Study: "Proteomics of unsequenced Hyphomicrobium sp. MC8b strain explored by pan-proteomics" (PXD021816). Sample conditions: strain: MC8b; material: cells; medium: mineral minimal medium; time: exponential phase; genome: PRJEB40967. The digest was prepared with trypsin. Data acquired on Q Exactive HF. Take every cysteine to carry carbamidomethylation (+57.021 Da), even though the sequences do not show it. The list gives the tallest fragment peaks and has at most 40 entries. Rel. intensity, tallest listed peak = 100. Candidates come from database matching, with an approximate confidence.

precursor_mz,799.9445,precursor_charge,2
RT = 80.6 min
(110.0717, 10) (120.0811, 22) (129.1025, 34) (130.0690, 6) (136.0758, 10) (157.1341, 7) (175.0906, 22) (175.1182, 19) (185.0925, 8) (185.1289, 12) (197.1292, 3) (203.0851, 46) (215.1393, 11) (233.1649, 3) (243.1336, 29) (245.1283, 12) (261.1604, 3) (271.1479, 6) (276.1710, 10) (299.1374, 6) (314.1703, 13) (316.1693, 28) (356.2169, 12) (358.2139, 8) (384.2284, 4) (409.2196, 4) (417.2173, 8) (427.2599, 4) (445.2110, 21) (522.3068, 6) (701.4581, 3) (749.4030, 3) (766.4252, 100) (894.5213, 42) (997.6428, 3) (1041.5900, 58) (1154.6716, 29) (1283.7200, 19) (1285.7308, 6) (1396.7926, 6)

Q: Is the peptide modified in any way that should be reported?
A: The answer is no.

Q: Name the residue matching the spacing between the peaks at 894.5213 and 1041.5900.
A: The gap comes to 147.0687. The residue that fits is phenylalanine (F), residue mass 147.0684.

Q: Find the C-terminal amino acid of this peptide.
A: Arginine, symbol R.

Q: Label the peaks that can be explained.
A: immonium F 120.0811, immonium Y 136.0758, internal-AL-CO 157.1341, a2 175.0906, y1 175.1182, internal-AL 185.1289, b2 203.0851, internal-LE-CO 215.1393, internal-LF-CO 233.1649, internal-LE 243.1336, internal-PF 245.1283, internal-LF 261.1604, internal-FK 276.1710, internal-ALE 314.1703, b3 316.1693, internal-LEL 356.2169, internal-PFI 358.2139, y3 409.2196, a4 417.2173, b4 445.2110, y4 522.3068, y6-NH3 749.4030, y6 766.4252, y7 894.5213, y8 1041.5900, y9 1154.6716, y10 1283.7200, y11 1396.7926

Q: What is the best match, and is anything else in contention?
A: MALELFKPFIYAR
Conf.: high, 99%

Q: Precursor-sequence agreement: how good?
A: Theory gives m/z 799.9418; the error is then +3.4 ppm.

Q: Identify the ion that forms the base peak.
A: That's y6 at m/z 766.4252, in other words the last 6 residues (PFIYAR), charge 1+.

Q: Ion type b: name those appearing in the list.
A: b2, b3 and b4.

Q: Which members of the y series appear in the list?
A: y1, y3, y4, y6, y7, y8, y9, y10 and y11.